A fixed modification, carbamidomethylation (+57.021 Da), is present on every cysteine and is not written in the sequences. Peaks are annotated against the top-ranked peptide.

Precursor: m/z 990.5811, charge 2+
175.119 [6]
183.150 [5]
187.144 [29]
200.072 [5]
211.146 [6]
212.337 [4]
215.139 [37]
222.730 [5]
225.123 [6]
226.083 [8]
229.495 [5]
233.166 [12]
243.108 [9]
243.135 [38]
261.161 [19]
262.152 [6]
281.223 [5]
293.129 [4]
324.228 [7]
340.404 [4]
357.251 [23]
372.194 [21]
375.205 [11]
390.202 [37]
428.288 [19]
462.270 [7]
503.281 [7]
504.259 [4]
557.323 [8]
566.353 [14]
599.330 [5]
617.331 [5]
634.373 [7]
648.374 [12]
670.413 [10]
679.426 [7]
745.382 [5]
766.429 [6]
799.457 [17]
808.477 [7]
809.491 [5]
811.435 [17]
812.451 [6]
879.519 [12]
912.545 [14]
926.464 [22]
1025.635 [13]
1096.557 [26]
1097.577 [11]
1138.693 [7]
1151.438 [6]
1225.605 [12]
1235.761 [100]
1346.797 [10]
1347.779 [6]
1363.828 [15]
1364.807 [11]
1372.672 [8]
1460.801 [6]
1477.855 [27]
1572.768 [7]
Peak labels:
- 357.251: y3
- 428.288: y4
- 557.323: y5
- 670.413: y6
- 799.457: y7
- 912.545: y8
- 1025.635: y9
- 1138.693: y10
- 1235.761: y11
- 1363.828: y12
- 1477.855: y13
- 243.135: b2
- 390.202: b3
- 503.281: b4
- 617.331: b5
- 745.382: b6
- 1346.797: y12-NH3
- 225.123: b2-H2O
- 372.194: b3-H2O
- 599.330: b5-H2O
- 215.139: a2
- 183.150: internal PI-CO
- 211.146: internal PI
- 233.166: internal IF-CO
- 243.108: internal NQ
- 261.161: internal IF
- 324.228: internal PIL
- 375.205: internal FLN
- 566.353: internal PILLE
Proposed sequence: EIFLNQPILLELEAPIK, 0.99
Modifications: none
Elemental formula: C94H154N20O26
Calculated monoisotopic mass: 1979.1343 Da
Bonds covered: 13 of 16
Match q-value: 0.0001

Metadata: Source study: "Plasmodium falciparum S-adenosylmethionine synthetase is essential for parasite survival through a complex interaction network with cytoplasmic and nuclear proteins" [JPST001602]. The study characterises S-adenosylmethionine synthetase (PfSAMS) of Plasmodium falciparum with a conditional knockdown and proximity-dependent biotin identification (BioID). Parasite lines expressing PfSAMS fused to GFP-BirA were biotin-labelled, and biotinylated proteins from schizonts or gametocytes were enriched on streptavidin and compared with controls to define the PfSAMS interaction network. Sample conditions: organism: Plasmodium falciparum; strain: NF54; extract: streptavidin pull-down of biotinylated proteins; method: nanoLC-MS/MS Orbitrap Exploris 480 DDA positive mode. Digest: trypsin. Peptide fragmentation: HCD.